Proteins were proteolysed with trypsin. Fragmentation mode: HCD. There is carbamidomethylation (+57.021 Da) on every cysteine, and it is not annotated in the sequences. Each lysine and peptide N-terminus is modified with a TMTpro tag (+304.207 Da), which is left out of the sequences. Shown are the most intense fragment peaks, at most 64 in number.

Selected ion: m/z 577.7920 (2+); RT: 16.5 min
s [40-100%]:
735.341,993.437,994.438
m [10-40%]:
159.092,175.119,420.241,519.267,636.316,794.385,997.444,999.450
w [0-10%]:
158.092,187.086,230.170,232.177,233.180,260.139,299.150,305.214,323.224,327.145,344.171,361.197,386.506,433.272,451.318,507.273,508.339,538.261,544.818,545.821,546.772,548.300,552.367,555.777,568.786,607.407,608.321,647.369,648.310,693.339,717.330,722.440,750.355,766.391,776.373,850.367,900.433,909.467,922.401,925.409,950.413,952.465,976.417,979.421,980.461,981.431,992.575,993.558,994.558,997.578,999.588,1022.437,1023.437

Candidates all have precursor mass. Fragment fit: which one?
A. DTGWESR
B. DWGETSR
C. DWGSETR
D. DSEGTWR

Candidate D.

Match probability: 99%
Ion assignments:
mz,ion
158.092,y1-NH3
159.092,imm(W)
175.119,y1
260.139,y4²⁺
305.214,tag ion
344.171,y2-NH3
361.197,y2
420.241,b1
507.273,b2
519.267,y4
568.786,precursor-H2O²⁺
608.321,a3
636.316,b3
648.310,y5
693.339,b4
717.330,y6-H2O
735.341,y6
766.391,a5
776.373,b5-H2O
794.385,b5
952.465,a6
980.461,b6